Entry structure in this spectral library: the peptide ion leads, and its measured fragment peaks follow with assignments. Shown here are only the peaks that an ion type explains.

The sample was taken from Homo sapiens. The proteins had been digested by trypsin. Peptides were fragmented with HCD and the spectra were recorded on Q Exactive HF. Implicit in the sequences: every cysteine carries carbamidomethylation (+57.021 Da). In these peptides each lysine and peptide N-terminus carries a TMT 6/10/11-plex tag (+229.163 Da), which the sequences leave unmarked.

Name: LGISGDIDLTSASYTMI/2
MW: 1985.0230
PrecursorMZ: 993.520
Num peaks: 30
136.076 240 imm(Y)
159.076 32 internal SA
201.123 59 internal IS
205.101 102 internal TM-28
215.139 33 internal LT
223.108 110 internal SY-28
229.118 86 internal DI
230.170 91 tag ion
233.096 44 internal TM
247.108 50 internal YT-18
251.103 36 internal SY
260.088 40 internal SGD
263.142 46 y2
265.118 44 internal YT
315.259 35 a1
334.140 82 internal SYT-18
343.254 77 b1
352.150 42 internal SYT
400.276 99 b2
485.365 62 a3
513.360 226 b3
600.392 115 b4
657.413 55 b5
772.440 704 b6
885.524 160 b7
1000.551 999 b8
1113.635 142 b9
1196.673 34 b10-18
1214.684 40 b10
1441.774 34 b13-18
Conf.: 0.99

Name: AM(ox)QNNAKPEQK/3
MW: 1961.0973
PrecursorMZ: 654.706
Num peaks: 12
230.170 999 tag ion
273.212 188 a1
301.207 229 b1
376.276 175 y1
384.245 80 b2-64
504.334 203 y2
512.303 59 b3-64
626.345 60 b4-64
633.374 416 y3
730.430 730 y4
740.389 123 b5-64
811.426 104 b6-64
Conf.: 0.99

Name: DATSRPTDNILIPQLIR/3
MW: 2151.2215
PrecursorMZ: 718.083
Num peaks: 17
175.119 815 y1
230.170 999 tag ion
339.202 402 internal IPQ
345.197 206 b1
517.282 200 b3
537.275 567 b8^2+
594.296 428 b9^2+
609.372 224 y5-17
626.398 701 y5
650.838 446 b10^2+
707.380 523 b11^2+
739.482 190 y6
743.388 437 b5-17
763.922 307 b12^2+
852.567 372 y7
1079.693 490 y9
1392.823 236 y12
Conf.: 0.99

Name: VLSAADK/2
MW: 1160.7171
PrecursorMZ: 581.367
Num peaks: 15
230.170 999 tag ion
301.243 166 a1
329.238 221 b1
376.276 322 y1
442.325 163 b2
491.306 94 y2
529.358 192 b3
562.342 139 y3
572.401 38 a4
600.395 169 b4
633.380 113 y4
671.432 113 b5
720.411 278 y5
786.459 283 b6
833.497 292 y6
Conf.: 0.99